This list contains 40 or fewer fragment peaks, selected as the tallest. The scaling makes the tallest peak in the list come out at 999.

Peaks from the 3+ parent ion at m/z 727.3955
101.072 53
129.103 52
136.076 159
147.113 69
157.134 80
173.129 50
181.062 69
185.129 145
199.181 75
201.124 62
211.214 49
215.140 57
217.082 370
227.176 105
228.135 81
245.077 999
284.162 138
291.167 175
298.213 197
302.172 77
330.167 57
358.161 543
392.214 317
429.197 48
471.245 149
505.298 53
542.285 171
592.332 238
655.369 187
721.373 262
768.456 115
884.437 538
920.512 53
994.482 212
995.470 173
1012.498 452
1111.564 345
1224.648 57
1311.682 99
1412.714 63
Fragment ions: 101.072 (imm Q); 129.103 (y1-H2O); 136.076 (imm Y); 147.113 (y1); 157.134 (internal LA-CO); 173.129 (internal SL-CO); 185.129 (internal LA); 199.181 (internal LL-CO); 201.124 (internal SL); 215.140 (internal LT); 217.082 (a2); 227.176 (internal LL); 228.135 (internal VQ); 245.077 (b2); 284.162 (internal LTS-H2O); 291.167 (y3); 298.213 (internal LLA); 302.172 (internal LTS); 330.167 (a3); 358.161 (b3); 392.214 (y4); 471.245 (b4); 505.298 (y5); 542.285 (b5); 592.332 (y6); 655.369 (b6); 721.373 (y7); 768.456 (b7); 884.437 (y8); 994.482 (y9-H2O); 995.470 (y9-NH3); 1012.498 (y9); 1111.564 (y10); 1224.648 (y11); 1311.682 (y12)
Hits:
1) DELLALLTSLVQYESITGSK - confident
Modifications: none
Molecular formula: C97H162N22O34
Matched intensity: 96%
Backbone bonds with an ion: 17 of 19
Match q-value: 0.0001
Protein match: Uncharacterized protein YqjN (yqjN, P54551)
Residues: 7-26
Protein's organism: Bacillus subtilis
Measured neutral mass: 2179.165 Da
Residues the ladder does not order: D1-E2, G18-S19

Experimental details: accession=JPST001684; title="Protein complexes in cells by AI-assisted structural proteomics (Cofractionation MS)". Biological source: Bacillus subtilis subsp. subtilis str. 168. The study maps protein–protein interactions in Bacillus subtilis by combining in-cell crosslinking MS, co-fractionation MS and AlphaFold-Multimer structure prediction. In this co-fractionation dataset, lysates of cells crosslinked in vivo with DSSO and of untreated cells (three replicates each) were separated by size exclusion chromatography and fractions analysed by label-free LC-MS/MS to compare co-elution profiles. The proteins underwent trypsin digestion. Data acquired on Q Exactive.